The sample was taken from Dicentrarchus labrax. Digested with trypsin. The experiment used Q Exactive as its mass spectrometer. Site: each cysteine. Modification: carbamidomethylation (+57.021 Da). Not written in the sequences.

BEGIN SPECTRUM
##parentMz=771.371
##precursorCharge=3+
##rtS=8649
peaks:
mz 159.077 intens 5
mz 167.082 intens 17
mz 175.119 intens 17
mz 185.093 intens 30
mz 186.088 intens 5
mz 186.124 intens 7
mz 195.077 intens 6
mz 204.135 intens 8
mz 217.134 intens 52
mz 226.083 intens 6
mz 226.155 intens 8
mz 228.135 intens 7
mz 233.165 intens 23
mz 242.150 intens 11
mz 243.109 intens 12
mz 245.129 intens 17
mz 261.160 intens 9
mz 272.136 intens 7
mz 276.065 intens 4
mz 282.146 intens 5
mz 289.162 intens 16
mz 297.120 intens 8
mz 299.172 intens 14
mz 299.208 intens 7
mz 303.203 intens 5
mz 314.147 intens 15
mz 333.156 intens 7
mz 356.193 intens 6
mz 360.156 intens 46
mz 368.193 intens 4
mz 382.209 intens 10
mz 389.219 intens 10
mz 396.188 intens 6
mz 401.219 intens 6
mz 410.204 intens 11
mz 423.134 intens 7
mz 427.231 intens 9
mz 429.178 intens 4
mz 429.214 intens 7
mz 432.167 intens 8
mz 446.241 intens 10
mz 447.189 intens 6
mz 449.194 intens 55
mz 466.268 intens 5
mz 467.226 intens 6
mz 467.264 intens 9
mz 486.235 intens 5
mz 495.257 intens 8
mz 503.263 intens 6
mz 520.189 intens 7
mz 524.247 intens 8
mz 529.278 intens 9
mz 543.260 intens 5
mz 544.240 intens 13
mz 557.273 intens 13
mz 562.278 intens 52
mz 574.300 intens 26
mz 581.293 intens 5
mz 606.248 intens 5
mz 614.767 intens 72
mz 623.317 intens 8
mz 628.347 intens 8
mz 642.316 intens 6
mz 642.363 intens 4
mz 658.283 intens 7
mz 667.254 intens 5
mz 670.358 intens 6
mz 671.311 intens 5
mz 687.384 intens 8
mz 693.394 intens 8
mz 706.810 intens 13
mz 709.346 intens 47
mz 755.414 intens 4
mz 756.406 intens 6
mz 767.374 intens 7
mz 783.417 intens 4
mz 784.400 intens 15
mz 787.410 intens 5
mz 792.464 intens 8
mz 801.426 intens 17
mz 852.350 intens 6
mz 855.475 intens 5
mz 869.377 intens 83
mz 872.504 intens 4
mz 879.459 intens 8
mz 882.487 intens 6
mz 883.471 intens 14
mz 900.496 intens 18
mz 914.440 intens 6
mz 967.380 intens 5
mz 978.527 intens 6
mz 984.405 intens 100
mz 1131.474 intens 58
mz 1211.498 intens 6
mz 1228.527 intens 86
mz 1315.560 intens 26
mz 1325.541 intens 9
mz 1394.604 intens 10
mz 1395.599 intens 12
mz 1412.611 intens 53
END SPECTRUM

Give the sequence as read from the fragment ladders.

The neutral mass of the precursor (m/z 771.371, 3+) is 2311.091 Da.

Reading from the C-terminal end, the y series starts at water plus a proton (19.018):
y1 175.119: +156.101 = R
y2 289.162: +114.043 = N
y3 449.194: +160.032 = C(+57.02)
y4 562.278: +113.084 = L/I
y5 709.346: +147.068 = F
y6 869.377: +160.031 = C(+57.02)
y7 984.405: +115.028 = D
y8 1131.474: +147.069 = F
y9 1228.527: +97.053 = P
y10 1315.560: +87.033 = S
y11 1412.611: +97.051 = P
Step from the last y ion to MH+: 899.49 = a gap, left open

The b ladder begins at 1.007 (a proton) and is read from the N-terminus:
b2 261.160: +260.153 = a gap consistent with F + L/I
b3 389.219: +128.059 = Q
b4 503.263: +114.044 = N
b5 574.300: +71.037 = A
b6 687.384: +113.084 = L/I
b? 801.426: +114.042 = possibly N, or G + G
b? 900.496: +99.070 = V

From these steps alone: [260.153 Da]QNAL[114.042 Da]VPSPFDCFLCNR. L is written for L/I.

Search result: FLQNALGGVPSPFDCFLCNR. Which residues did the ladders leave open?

260.153 = FL (calculated 260.152)
114.042 = GG (calculated 114.043)
Total: 2311.088 Da calculated, 2311.091 Da from the precursor.

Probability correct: 99%
Matched peaks: 167.082 (int(PS-18)) | 175.119 (y1) | 185.093 (int(PS)) | 186.088 (int(NA)) | 217.134 (int(PF-28)) | 228.135 (int(LGG)) | 233.165 (a2) | 242.150 (int(LQ)) | 243.109 (int(QN)) | 245.129 (int(PF)) | 261.160 (b2) | 272.136 (y2-17) | 276.065 (int(DC)) | 282.146 (int(PSP)) | 289.162 (y2) | 299.172 (int(NAL)) | 314.147 (int(QNA)) | 356.193 (int(LQN)) | 360.156 (int(PFD)) | 389.219 (b3) | 423.134 (int(FDC)) | 427.231 (int(LQNA)) | 429.214 (int(PSPF)) | 432.167 (y3-17) | 447.189 (int(SPFD)) | 449.194 (y3) | 486.235 (b4-17) | 503.263 (b4) | 520.189 (int(PFDC)) | 544.240 (int(PSPFD)) | 557.273 (b5-17) | 562.278 (y4) | 574.300 (b5) | 606.248 (y9-17^2) | 614.767 (y9^2) | 658.283 (y10^2) | 667.254 (int(PFDCF)) | 670.358 (b6-17) | 687.384 (b6) | 706.810 (y11^2) | 709.346 (y5) | 783.417 (b8-18) | 784.400 (b8-17) | 801.426 (b8) | 852.350 (y6-17) | 869.377 (y6) | 872.504 (a9) | 882.487 (b9-18) | 883.471 (b9-17) | 900.496 (b9) | 967.380 (y7-17) | 984.405 (y7) | 1131.474 (y8) | 1211.498 (y9-17) | 1228.527 (y9) | 1315.560 (y10) | 1394.604 (y11-18) | 1395.599 (y11-18 M+1) | 1412.611 (y11)